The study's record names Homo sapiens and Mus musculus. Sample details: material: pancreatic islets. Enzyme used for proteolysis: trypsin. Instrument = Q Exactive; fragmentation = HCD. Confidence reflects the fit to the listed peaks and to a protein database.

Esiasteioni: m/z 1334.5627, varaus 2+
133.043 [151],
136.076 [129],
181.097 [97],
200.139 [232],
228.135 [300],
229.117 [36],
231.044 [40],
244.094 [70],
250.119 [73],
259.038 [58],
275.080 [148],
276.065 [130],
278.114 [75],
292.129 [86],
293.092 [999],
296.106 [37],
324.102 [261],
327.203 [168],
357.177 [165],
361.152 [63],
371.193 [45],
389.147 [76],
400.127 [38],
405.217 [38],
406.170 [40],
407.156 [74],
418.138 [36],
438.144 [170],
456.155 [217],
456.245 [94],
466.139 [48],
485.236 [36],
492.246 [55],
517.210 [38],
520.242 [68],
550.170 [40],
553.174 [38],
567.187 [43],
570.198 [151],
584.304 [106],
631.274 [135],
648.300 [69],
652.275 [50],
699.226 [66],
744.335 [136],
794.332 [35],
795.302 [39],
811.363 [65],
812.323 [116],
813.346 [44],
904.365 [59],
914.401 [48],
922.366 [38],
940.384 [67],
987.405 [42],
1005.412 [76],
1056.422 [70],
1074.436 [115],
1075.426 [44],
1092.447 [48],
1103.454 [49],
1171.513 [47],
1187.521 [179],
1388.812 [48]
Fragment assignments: 293.092 = y2, 456.155 = y3, 570.198 = y4, 812.323 = y6, 940.384 = y7, 1103.454 = y8, 228.135 = b2, 327.203 = b3, 456.245 = b4, 584.304 = b5, 744.335 = b6, 904.365 = b7, 1005.412 = b8, 1092.447 = b9, 275.080 = y2-H2O, 276.065 = y2-NH3, 438.144 = y3-H2O, 553.174 = y4-NH3, 795.302 = y6-NH3, 922.366 = y7-H2O, 987.405 = b8-H2O, 1074.436 = b9-H2O, 1075.426 = b9-NH3, 1187.521 = b10-H2O, 200.139 = a2, 229.117 = VE internal, 244.094 = EN internal, 250.119 = NY-CO internal, 278.114 = NY internal, 292.129 = YQ internal, 296.106 = YC[Carbamidomethyl]-CO internal, 324.102 = YC[Carbamidomethyl] internal, 357.177 = VEQ internal, 361.152 = SIC[Carbamidomethyl] internal, 371.193 = QLE internal, 389.147 = ENY-H2O internal, 400.127 = EQC[Carbamidomethyl]-H2O internal, 405.217 = LYQ internal, 407.156 = ENY internal, 418.138 = EQC[Carbamidomethyl] internal, 485.236 = QLEN internal, 492.246 = SLYQ internal, 517.210 = VEQC[Carbamidomethyl] internal, 520.242 = LENY internal, 567.187 = ENYC[Carbamidomethyl] internal, 133.043 = imm. C(cam), 136.076 = imm. Y
Top hit: [Carbamidomethyl]-GIVEQC[Carbamidomethyl]C[Carbamidomethyl]TSIC[Carbamidomethyl]SLYQLENYC[Carbamidomethyl]N
Estimated confidence: more likely than not, 75%
Alternatives: something else [less likely, 25%]